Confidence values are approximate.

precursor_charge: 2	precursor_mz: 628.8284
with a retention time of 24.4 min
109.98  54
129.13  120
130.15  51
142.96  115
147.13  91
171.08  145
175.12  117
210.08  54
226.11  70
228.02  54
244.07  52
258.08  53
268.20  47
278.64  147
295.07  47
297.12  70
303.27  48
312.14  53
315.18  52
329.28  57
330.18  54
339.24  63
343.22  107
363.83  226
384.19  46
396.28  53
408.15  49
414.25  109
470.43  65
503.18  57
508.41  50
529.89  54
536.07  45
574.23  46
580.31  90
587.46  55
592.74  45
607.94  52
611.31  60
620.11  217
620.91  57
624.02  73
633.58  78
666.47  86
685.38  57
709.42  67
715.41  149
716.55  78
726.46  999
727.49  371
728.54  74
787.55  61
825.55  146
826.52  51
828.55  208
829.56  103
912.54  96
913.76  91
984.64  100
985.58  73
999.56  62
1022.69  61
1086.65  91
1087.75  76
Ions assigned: y1 +R (175.12) | y6 (726.46) | y6^2+ (363.83) | y7 +V (825.55) | y8 +S (912.54) | y9 +S (999.56) | y10 +S (1086.65) | b2 +VA (171.08) | b3 +S (258.08) | y6-NH3 (709.42) | b5-H2O (414.25) | prec-H2O^2+ (620.11) | y6 isotope (727.49) | y10 isotope (1087.75)
Best candidate: VASSSVPPEVER [firm]
Molecular formula: C53H89N15O20 | Protein match: ATP-dependent metallopeptidase HflB subfamily protein (TGME49_202630, S8F993) | Protein's organism: Toxoplasma gondii | Measured neutral mass: 1255.642 Da | Order not shown by the fragments: V1-A2, P7-E11

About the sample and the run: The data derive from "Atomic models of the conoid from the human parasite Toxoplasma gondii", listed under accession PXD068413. Organism: Toxoplasma gondii. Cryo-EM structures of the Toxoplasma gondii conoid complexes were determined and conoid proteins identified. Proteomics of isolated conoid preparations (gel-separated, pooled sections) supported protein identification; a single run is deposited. The proteins had been digested by trypsin. MS used: Orbitrap Eclipse. Fragments were measured at unit resolution, so match them within 0.5 m/z.